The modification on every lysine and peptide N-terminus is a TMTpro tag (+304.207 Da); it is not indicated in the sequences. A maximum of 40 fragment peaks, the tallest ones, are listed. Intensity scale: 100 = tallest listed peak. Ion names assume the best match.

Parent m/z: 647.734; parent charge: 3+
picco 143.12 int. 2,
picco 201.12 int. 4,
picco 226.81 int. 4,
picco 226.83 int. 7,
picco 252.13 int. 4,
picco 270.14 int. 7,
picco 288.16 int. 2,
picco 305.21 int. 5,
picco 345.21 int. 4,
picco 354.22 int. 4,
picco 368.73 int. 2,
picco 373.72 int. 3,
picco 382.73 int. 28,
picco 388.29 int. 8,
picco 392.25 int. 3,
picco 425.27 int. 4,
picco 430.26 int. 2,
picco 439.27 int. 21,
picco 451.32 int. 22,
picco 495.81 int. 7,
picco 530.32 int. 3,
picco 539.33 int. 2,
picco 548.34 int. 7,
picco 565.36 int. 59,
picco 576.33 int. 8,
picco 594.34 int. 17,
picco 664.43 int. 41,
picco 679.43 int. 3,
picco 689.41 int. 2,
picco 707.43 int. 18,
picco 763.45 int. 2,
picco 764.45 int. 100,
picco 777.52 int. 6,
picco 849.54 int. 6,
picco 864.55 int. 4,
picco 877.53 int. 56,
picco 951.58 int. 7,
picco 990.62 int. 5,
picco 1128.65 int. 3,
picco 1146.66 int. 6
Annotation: {"451.32": "y1 +K", "565.36": "y2 +N", "664.43": "y3 +V", "777.52": "y4 +L", "864.55": "y5 +S", "951.58": "y6 +S", "392.25": "b1 +S", "594.34": "b3 +TT", "707.43": "b4 +I", "764.45": "b5 +G", "877.53": "b6 +I", "990.62": "b7 +I", "548.34": "y2-NH3", "576.33": "b3-H2O", "689.41": "b4-H2O", "1146.66": "b9-H2O", "679.43": "a4", "849.54": "a6", "201.12": "internal-IS", "270.14": "internal-ISS-H2O", "288.16": "internal-ISS", "305.21": "intact tag"}
Putative IDs:
  STTIGIISSLVNK | very strong
Modifications: only the fixed ones | Calculated mass: 1940.1803 Da | Share of listed intensity explained: 78% | Bonds covered: 11 of 12 | Observed mass: 1940.180 Da

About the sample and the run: The proteins had been digested by trypsin. Acquisition instrument: Orbitrap Fusion Lumos.